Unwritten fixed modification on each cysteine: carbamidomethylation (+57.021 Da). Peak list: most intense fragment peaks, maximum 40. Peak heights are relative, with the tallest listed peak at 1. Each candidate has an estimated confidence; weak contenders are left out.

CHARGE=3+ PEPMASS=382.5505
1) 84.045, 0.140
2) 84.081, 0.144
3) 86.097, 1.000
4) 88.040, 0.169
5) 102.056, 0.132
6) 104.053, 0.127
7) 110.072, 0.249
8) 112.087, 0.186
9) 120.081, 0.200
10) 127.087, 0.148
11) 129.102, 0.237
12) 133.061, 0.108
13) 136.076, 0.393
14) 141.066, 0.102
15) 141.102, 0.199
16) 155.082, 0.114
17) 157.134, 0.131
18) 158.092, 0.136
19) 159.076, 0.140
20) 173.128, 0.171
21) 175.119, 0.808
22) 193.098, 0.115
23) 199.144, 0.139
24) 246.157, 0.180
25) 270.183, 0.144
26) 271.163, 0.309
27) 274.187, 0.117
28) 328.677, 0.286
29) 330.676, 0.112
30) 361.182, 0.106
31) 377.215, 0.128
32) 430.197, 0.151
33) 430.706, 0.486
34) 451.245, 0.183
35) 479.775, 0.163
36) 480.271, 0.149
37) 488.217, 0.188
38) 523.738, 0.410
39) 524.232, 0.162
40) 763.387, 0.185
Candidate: RRLDDLTTR [99%]
Elemental formula: C46H84N18O16; Monoisotopic mass: 1144.6313 Da; Protein: Aspartate--tRNA(Asp/Asn) ligase (aspS, Q0RRF5); Measured neutral mass: 1144.630 Da; Stretches of unproven order: R1-D4
Assignments:
175.119 → y1 +R
377.215 → y3 +TT
271.163 → b4^2+
328.677 → b5^2+ +D
158.092 → y1-NH3
86.097 → imm L/I
88.040 → imm D
112.087 → imm R-NH3

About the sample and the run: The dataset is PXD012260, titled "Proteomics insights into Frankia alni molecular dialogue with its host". The sample under study is from Frankia alni ACN14a. Sample details: strain: ACN14a. The peptides result from digestion with trypsin. Instrument for these spectra: Q Exactive.